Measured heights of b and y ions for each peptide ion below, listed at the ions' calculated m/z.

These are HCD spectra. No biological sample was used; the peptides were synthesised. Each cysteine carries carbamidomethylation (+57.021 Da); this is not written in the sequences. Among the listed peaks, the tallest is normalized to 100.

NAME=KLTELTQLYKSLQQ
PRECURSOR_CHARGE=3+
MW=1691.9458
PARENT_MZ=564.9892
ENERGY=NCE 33
147.076 100% (y1), 242.186 15% (b2), 275.135 8% (y2), 343.234 7% (b3),
343.708 18% (b6^2), 407.737 7% (b7^2), 440.250 15% (y7^2), 464.279 5% (b8^2),
472.277 34% (b4), 585.361 72% (b5), 603.346 25% (y5), 609.858 3% (b10^2),
653.374 31% (b11^2), 686.408 41% (b6), 709.916 26% (b12^2), 766.409 36% (y6),
773.946 18% (b13^2), 814.467 67% (b7), 879.493 15% (y7), 927.551 38% (b8),
1090.614 28% (b9)

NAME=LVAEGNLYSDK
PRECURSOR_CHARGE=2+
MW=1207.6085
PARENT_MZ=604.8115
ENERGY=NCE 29
147.113 1% (y1), 213.160 33% (b2), 262.140 2% (y2), 284.197 6% (b3),
349.172 7% (y3), 413.239 1% (b4), 498.735 2% (y9^2), 512.235 10% (y4),
548.269 1% (y10^2), 625.319 3% (y5), 739.362 3% (y6), 796.384 25% (y7),
925.426 17% (y8), 996.463 100% (y9), 1095.532 7% (y10)

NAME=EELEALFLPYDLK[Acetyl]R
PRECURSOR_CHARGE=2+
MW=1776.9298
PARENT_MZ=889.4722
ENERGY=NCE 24
175.119 2% (y1), 259.092 6% (b2), 345.224 1% (y2), 372.177 5% (b3),
458.309 3% (y3), 501.219 5% (b4), 572.256 13% (b5), 573.336 2% (y4),
685.340 16% (b6), 736.399 2% (y5), 760.430 1% (y12^2), 832.409 22% (b7),
833.452 100% (y6), 945.493 13% (b8), 946.536 42% (y7), 1093.604 48% (y8),
1206.688 17% (y9), 1277.725 11% (y10), 1406.768 5% (y11)

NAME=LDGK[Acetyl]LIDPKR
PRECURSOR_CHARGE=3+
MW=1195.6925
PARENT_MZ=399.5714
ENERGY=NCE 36
175.119 28% (y1), 200.637 21% (y3^2), 229.118 5% (b2), 286.140 1% (b3),
303.214 16% (y2), 371.235 1% (y6^2), 399.224 2% (b7^2), 400.267 100% (y3),
456.245 4% (b4), 515.294 10% (y4), 628.378 17% (y5), 741.462 22% (y6)